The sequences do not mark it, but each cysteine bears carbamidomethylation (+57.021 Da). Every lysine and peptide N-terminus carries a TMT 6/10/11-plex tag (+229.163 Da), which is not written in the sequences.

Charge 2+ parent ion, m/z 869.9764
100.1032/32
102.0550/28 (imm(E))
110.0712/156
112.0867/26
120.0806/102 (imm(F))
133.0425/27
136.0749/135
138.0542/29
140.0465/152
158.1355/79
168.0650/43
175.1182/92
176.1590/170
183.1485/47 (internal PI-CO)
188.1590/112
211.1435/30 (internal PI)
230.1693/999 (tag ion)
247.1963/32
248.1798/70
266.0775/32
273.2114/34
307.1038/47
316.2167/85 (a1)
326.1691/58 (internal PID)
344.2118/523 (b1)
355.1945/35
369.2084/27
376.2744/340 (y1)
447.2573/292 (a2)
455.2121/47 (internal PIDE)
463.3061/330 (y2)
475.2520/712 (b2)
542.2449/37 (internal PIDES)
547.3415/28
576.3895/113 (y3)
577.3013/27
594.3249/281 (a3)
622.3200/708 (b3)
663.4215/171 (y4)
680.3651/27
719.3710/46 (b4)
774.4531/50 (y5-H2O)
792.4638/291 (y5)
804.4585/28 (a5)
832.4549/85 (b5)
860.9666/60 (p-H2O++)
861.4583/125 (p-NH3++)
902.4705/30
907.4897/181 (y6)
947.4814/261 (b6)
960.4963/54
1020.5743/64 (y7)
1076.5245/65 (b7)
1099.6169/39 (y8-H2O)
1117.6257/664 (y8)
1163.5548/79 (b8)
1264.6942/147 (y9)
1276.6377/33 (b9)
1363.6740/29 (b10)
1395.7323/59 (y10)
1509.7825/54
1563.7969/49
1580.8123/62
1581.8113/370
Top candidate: NMFPIDESISK
Confidence in the match: 99%
Modified residues: only the fixed ones
Elemental formula: C72[13C]8H129N15[15N]2O23S
Error: +0.3 ppm
Intensity explained: 78%
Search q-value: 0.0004
From protein: Hemicentin-1-like von Willebrand factor A domain-containing protein (NEMVEDRAFT_v1g242345, A7S2A9)

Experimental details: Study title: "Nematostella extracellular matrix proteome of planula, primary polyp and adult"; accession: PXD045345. Sample: Nematostella vectensis. Conditions of this sample: material: decellularized mesoglea (extracellular matrix). Enzyme used for proteolysis: trypsin. Spectra were acquired on Q Exactive.